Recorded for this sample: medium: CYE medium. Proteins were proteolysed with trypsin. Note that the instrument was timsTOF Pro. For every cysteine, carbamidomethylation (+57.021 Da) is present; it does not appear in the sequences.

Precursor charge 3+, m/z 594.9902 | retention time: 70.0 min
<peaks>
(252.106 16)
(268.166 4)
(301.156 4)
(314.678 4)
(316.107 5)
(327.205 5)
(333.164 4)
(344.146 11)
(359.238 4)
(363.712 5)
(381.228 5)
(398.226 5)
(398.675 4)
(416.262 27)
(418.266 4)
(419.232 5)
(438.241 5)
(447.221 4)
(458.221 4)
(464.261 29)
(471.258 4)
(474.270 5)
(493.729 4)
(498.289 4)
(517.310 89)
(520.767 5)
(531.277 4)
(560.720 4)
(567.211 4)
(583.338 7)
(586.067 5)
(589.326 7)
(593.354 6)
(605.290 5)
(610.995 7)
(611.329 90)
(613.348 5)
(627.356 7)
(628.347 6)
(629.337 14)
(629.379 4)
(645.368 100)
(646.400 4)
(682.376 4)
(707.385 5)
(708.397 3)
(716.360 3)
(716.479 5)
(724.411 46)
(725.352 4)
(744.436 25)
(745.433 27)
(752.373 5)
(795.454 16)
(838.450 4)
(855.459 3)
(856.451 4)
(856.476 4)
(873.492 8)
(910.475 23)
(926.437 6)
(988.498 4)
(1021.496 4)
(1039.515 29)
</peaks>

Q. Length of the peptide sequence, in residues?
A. Peptide length = 16 residues.

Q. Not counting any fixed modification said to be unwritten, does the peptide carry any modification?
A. None to report.

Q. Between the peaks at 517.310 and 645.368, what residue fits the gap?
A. The distance between the peaks is 128.058, which fits the residue mass of glutamine (Q), 128.059.

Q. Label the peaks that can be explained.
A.
ion	m/z
y3 +IAR	359.238
y4 +G	416.262
y5 +T	517.310
y6 +Q	645.368
y7 +V	744.436
y8 +E	873.492
y9 +D	988.498
b2 +HN	252.106
b4 +VL	464.261
b5 +F	611.329
b6 +I	724.411
b7 +A	795.454
b7^2	398.226
b8 +D	910.475
b9 +E	1039.515
y6-18	627.356
y6-17	628.347
y6-17^2	314.678
y7-18^2	363.712
y8-18	855.459
y8-17	856.451
b3-18	333.164
b6-17	707.385
b8-17^2	447.221
b9-18	1021.496
a5	583.338
int DEV	344.146
int EVQT	458.221
int NVLF	474.270

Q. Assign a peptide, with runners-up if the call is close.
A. HNVLFIADEVQTGIAR
Conf.: near certain, 99%
Also possible: -

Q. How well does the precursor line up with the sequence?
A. Since the calculated m/z is 594.9881, the error works out to +3.6 ppm.